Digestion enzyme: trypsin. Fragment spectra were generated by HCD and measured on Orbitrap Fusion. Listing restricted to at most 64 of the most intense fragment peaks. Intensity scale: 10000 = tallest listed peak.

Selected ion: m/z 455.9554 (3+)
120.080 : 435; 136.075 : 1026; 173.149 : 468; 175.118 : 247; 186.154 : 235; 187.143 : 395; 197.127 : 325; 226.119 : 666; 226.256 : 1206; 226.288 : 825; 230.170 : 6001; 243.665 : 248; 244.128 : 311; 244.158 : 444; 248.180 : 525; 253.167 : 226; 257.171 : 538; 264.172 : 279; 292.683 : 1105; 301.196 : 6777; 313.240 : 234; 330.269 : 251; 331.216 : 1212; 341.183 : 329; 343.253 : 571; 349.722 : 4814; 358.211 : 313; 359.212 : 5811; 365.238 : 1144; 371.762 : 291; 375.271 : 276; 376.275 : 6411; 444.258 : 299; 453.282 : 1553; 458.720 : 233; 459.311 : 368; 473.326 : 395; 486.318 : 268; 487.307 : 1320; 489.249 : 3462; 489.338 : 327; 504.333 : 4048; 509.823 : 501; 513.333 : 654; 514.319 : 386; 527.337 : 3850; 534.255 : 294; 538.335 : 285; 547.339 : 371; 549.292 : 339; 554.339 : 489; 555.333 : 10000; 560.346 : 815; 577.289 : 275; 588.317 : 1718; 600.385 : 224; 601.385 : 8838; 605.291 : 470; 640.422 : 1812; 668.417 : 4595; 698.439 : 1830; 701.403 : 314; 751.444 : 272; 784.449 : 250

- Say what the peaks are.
  376.28 -> y1 +K(tmt) | 504.33 -> y2 +Q | 601.39 -> y3 +P | 301.20 -> y3++ | 698.44 -> y4 +P | 349.72 -> y4++ | 359.21 -> b1 +(tmt)-E | 555.33 -> b3 +PV | 668.42 -> b4 +L | 487.31 -> y2-NH3 | 244.16 -> y2-NH3++ | 292.68 -> y3-NH3++ | 331.22 -> a1 | 527.34 -> a3 | 640.42 -> a4 | 197.13 -> int PV | 226.12 -> int PQ | 230.17 -> tag ion

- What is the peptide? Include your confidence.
  (tmt)-EPVLPPQK(tmt), probability 99%

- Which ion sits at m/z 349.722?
  m/z 349.722, ion y4++, the last 4 residues (PPQK), charge 2+.

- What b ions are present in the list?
  b1, b3 and b4.

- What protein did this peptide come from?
  NADH dehydrogenase [ubiquinone] 1 beta subcomplex subunit 6 (NDUFB6, O95139), residues 32 to 39.